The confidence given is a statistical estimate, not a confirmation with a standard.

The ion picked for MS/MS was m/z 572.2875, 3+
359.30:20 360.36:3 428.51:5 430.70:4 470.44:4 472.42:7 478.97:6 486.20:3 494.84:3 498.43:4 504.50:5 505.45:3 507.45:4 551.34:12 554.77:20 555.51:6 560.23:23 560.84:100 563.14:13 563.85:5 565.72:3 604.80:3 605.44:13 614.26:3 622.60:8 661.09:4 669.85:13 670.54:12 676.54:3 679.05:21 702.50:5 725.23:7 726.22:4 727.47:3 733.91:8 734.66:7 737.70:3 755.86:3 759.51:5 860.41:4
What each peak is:
y3+: 359.30
y4+: 472.42
y6+: 702.50
y7+: 759.51
y8+: 860.41
y9++: 494.84
y10++: 551.34
b5+: 614.26
b7++: 428.51
b8++: 478.97
b9++: 507.45
b11++: 622.60
b12++: 679.05
y5-H2O+: 555.51
b10-H2O++: 563.14
b12-H2O++: 669.85
y3+ isotope: 360.36
Suggested sequence: QHSFNIQTGETLPSR
Assignment confidence: confident, 99%
Alternatives: none close
Modifications: none
Intensity explained: 36%
Backbone bonds with an ion: 7 of 14

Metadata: Organisms in this study: Bathymodiolus thermophilus and Bathymodiolus azoricus. Sample details: material: gill tissue. Proteins were subjected to digestion with trypsin. Fragment masses are of low resolution, good to about 0.5 m/z.